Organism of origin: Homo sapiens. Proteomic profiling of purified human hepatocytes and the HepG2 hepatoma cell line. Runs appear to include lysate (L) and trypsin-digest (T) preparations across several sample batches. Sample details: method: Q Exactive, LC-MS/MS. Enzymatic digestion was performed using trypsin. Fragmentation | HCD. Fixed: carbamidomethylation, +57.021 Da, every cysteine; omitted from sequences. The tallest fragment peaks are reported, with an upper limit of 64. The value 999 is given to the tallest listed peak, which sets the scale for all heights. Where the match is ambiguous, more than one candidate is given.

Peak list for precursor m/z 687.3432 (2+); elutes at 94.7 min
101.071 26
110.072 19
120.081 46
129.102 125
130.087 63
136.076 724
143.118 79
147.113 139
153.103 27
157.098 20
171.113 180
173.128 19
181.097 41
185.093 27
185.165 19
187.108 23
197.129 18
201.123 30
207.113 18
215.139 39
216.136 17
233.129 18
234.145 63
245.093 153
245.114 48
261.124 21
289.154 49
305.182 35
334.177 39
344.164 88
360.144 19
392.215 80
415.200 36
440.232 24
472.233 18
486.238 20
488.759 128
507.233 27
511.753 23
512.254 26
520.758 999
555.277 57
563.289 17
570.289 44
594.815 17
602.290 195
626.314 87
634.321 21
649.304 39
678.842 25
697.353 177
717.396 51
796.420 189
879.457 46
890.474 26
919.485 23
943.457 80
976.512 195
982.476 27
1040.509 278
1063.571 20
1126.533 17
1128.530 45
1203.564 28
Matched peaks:
  129.102 y1-H2O
  130.087 y1-NH3
  136.076 immonium Y
  143.118 a2
  147.113 y1
  153.103 b2-H2O
  171.113 b2
  216.136 y2-H2O
  233.129 YP-CO internal
  234.145 y2
  245.093 PM[+15.9949] internal
  261.124 YP internal
  305.182 y3
  334.177 b3
  344.164 PM[+15.9949]V internal
  392.215 y4
  415.200 PM[+15.9949]VA internal
  440.232 y9-CH4SO 2+
  472.233 y9 2+
  486.238 PM[+15.9949]VAA internal
  488.759 y10-CH4SO 2+
  511.753 y10-H2O 2+
  512.254 y10-H2O 2+ 13C
  520.758 y10 2+
  555.277 y5
  570.289 y11-CH4SO 2+
  602.290 y11 2+
  626.314 y6
  649.304 PM[+15.9949]VAAY internal
  697.353 y7
  796.420 y8
  879.457 y9-CH4SO
  943.457 y9
  976.512 y10-CH4SO
  982.476 b9
  1040.509 y10
  1203.564 y11
Candidate: VAYPM[+15.9949]VAAYSASK (very high, 99%)
Formula: C62H96N14O19S; Monoisotopic mass: 1372.6697 Da; Mass error: +1.6 ppm; Intensity explained: 86%; Protein match: 11-beta-hydroxysteroid dehydrogenase 1 (HSD11B1, P28845); Location: 175-187; Neutral mass: 1372.672 Da